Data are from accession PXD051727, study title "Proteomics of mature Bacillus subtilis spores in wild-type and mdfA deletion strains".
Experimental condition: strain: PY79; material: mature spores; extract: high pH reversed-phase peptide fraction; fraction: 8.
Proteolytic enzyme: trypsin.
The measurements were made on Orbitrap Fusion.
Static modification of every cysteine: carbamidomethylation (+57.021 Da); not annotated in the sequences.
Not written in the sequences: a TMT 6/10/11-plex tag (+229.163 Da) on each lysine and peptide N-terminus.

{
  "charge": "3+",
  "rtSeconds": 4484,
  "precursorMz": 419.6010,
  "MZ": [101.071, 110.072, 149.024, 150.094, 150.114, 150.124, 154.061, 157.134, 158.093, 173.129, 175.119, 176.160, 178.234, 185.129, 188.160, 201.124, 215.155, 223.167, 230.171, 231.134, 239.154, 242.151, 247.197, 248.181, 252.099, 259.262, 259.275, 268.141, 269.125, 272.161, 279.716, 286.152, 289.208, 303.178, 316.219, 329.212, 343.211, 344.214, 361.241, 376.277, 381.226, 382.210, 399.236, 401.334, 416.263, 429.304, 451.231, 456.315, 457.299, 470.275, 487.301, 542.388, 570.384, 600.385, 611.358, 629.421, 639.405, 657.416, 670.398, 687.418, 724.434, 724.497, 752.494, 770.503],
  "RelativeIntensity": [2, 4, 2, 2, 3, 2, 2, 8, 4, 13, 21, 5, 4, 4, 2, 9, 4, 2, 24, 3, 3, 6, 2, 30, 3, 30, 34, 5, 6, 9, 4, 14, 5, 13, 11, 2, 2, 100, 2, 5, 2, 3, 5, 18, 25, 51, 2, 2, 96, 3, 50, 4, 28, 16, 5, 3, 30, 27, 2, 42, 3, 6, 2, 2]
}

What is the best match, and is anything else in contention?
NILSLALQR (99%)

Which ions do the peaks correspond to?
mz,ion
101.071,Imm-Q
157.134,LA-CO internal
158.093,y1-NH3
173.129,LS-CO internal
175.119,y1
185.129,LA internal
201.124,LS internal
230.171,cleaved tag
242.151,LQ internal
272.161,SLA internal
286.152,y2-NH3
303.178,y2
316.219,a1
344.214,b1
399.236,y3-NH3
416.263,y3
429.304,a2
457.299,b2
470.275,y4-NH3
487.301,y4
542.388,a3
570.384,b3
600.385,y5
629.421,a4
639.405,b4-H2O
657.416,b4
687.418,y6
752.494,b5-H2O
770.503,b5

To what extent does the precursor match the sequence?
The calculated m/z comes out at 419.6011, for an error of -0.3 ppm.

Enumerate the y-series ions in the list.
y1, y2, y3, y4, y5 and y6.

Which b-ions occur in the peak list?
b1, b2, b3, b4 and b5.

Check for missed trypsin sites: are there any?
None present.